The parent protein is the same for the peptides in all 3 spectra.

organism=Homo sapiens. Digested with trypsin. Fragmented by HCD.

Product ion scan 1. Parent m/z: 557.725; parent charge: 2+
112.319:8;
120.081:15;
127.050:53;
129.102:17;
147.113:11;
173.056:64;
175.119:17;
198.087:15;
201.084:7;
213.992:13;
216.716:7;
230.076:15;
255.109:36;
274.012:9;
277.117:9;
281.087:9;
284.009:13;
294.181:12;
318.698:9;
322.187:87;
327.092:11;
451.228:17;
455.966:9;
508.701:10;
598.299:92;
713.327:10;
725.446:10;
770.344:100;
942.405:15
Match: GDGDGDFQ(deam)FR
Conf.: 0.99
Annotation: y1 = 175.12; y2 = 322.19; y3 = 451.23; y4 = 598.30; y5 = 713.33; y6 = 770.34; y8 = 942.41; b2 = 173.06; b3 = 230.08; b4-18 = 327.09; internal-FQ(deam) = 277.12; imm(F) = 120.08

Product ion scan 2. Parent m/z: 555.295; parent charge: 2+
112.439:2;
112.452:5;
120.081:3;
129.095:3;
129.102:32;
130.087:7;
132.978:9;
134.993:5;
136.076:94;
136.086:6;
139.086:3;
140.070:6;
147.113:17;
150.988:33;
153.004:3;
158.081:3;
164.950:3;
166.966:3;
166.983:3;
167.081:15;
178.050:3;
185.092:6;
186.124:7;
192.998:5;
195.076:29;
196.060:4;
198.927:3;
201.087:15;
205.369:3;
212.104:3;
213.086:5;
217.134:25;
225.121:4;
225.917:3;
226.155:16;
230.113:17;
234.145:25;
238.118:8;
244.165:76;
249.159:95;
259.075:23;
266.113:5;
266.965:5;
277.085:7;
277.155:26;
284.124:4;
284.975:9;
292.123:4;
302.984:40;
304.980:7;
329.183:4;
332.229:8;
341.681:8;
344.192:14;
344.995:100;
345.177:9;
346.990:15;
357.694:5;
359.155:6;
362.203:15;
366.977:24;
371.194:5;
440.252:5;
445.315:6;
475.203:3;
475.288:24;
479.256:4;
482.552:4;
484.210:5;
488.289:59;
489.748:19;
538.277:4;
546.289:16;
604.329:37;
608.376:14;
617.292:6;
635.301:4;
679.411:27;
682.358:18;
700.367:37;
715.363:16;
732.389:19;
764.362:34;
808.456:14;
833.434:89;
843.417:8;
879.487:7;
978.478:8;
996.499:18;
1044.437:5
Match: IYTQQ(deam)IQSK
Conf.: 0.99
Annotation: y1 = 147.11; y2 = 234.15; y3 = 362.20; y4 = 475.29; y5 = 604.33; y6 = 732.39; y7 = 833.43; y8 = 996.50; b2 = 277.16; b5 = 635.30; y1-18 = 129.10; y1-17 = 130.09; y3-18 = 344.19; y3-17 = 345.18; y6-17 = 715.36; y6-18^2 = 357.69; y8-18^2 = 489.75; b5-18 = 617.29; a2 = 249.16; precursor-18^2 = 546.29; internal-IQS = 329.18; internal-TQQ(deam) = 359.16; internal-QQ(deam)I = 371.19; imm(Y) = 136.08

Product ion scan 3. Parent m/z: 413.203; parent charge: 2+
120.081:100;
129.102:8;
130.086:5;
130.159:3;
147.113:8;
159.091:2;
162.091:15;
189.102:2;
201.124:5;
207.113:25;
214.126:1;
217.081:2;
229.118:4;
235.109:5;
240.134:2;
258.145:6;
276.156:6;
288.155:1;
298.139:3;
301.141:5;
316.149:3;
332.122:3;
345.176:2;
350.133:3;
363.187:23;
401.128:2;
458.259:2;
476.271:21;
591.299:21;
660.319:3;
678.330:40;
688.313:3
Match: FSDISEK
Conf.: 0.99
Annotation: y1 = 147.11; y2 = 276.16; y3 = 363.19; y4 = 476.27; y5 = 591.30; y6 = 678.33; b2 = 235.11; b3 = 350.13; y1-18 = 129.10; y1-17 = 130.09; y2-18 = 258.15; y3-18 = 345.18; y4-18 = 458.26; y6-18 = 660.32; b3-18 = 332.12; a2 = 207.11; internal-IS = 201.12; internal-SE = 217.08; internal-DI = 229.12; internal-SDI-18 = 298.14; internal-SDI = 316.15; imm(F) = 120.08

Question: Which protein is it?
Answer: E3 ubiquitin-protein ligase CCNB1IP1 (CCNB1IP1, Q9NPC3).

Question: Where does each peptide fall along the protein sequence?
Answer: IYTQQIQSK (124-132), FSDISEK (157-163), GDGDGDFQFR (227-236).

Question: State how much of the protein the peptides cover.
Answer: They cover 9% of the protein, 26 of its 277 residues.